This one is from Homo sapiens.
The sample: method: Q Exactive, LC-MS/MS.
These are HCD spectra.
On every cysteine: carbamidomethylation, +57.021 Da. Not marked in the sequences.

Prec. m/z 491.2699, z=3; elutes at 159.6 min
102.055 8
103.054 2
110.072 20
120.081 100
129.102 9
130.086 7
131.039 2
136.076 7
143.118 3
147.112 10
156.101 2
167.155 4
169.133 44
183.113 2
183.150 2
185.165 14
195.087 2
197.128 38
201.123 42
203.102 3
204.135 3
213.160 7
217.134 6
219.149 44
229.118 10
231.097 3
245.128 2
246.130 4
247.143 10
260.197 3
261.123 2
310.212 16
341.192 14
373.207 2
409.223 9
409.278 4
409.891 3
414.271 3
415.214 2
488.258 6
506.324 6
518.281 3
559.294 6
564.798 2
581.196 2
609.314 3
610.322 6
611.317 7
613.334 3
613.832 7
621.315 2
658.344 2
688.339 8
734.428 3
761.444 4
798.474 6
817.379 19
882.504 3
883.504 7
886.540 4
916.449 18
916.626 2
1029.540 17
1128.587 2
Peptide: FVPVLVEEAFHGK [99%]
Modifications: none
Monoisotopic mass: 1470.7871 Da
Share of listed intensity explained: 80%
Neutral mass: 1470.788 Da
Order taken from the database: F1-V2
Annotated peaks:
imm E: 102.055
imm H: 110.072
imm F: 120.081
y1-H2O: 129.102
y1-NH3: 130.086
y1: 147.112
internal VP-CO: 169.133
internal VL-CO: 185.165
internal HG: 195.087
internal VP: 197.128
internal VE-CO: 201.123
y2: 204.135
internal VL: 213.160
a2: 219.149
internal VE: 229.118
b2: 247.143
internal PVL: 310.212
y3: 341.192
y11+++: 409.223
internal VPVL: 409.278
y4: 488.258
y5: 559.294
y10++: 564.798
y11++: 613.334
y6: 688.339
y7: 817.379
y8: 916.449
y9: 1029.540
y10: 1128.587